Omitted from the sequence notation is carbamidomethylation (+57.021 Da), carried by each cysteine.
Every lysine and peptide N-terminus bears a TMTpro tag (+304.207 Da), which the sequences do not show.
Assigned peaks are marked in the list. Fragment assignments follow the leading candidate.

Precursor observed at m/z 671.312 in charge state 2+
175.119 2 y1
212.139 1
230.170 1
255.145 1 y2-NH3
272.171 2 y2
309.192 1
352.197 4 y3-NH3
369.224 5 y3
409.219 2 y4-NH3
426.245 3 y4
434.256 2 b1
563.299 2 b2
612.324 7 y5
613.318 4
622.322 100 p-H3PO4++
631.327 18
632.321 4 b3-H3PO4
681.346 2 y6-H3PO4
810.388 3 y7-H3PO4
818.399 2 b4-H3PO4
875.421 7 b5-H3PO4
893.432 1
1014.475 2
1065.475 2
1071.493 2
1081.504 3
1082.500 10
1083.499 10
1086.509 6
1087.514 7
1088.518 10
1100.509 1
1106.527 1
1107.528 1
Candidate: EES[+79.9663]WGPPR
Confidence: firm, 99%
PTMs: phosphorylation on S3; Monoisotopic mass: 1340.6087 Da; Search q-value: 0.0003; Protein's organism: Homo sapiens; Measured neutral mass: 1340.609 Da

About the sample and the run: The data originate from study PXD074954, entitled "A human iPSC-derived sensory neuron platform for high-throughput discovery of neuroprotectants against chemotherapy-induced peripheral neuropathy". The sample was obtained from Homo sapiens. Sample conditions: run type: fraction series; extract: Fe-NTA phosphopeptide enrichment; fraction: 7. Proteolysis was carried out with trypsin. Note that the data were acquired on Orbitrap Ascend with HCD fragmentation.